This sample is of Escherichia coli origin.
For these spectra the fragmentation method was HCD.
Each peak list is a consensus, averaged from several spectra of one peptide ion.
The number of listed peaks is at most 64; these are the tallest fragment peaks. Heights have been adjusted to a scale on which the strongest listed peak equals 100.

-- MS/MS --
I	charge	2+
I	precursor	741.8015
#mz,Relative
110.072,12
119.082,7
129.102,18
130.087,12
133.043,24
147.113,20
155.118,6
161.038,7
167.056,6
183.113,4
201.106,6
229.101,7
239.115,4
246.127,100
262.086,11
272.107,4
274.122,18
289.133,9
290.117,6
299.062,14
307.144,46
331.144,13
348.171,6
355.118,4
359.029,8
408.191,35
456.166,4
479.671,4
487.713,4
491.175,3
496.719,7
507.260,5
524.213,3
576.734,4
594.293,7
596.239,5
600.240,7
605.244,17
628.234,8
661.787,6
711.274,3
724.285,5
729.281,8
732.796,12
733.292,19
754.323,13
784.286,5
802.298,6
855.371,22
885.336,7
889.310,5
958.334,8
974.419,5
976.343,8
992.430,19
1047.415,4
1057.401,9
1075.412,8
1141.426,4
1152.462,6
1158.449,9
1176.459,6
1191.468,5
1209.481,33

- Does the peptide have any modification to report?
  Yes. Present: carbamidomethylation on C1, carbamidomethylation on C4, carbamidomethylation on C7 and carbamidomethylation on C11.

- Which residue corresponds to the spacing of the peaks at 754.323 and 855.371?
  It works out to 101.048, which fits threonine (T) (residue mass 101.048).

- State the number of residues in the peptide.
  Peptide length = 12 residues.

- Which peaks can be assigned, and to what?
  147.113 y1, 307.144 y2, 408.191 y3, 507.260 y4, 594.293 y5, 754.323 y6, 855.371 y7, 992.430 y8, 496.719 y8^2+, 1152.462 y9, 576.734 y9^2+, 1209.481 y10, 605.244 y10^2+, 661.787 y11^2+, 274.122 b2, 331.144 b3, 491.175 b4, 628.234 b5, 729.281 b6, 889.310 b7, 976.343 b8, 1075.412 b9, 1176.459 b10, 129.102 y1-H2O, 130.087 y1-NH3, 289.133 y2-H2O, 290.117 y2-NH3, 974.419 y8-H2O, 487.713 y8-H2O^2+, 1191.468 y10-H2O, 596.239 y10-H2O^2+, 711.274 b6-H2O, 958.334 b8-H2O, 479.671 b8-H2O^2+, 1057.401 b9-H2O, 1158.449 b10-H2O, 133.043 a1, 246.127 a2, 600.240 a5, 1047.415 a9, 732.796 precursor-H2O^2+, 733.292 precursor-NH3^2+, 239.115 int HT, 262.086 int TC[+57.0215], 355.118 int GC[+57.0215]H, 456.166 int GC[+57.0215]HT, 110.072 H immonium

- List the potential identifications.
  C[+57.0215]IGC[+57.0215]HTC[+57.0215]SVTC[+57.0215]K, 0.99

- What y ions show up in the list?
  y1, y2, y3, y4, y5, y6, y7, y8, y9, y10 and y11.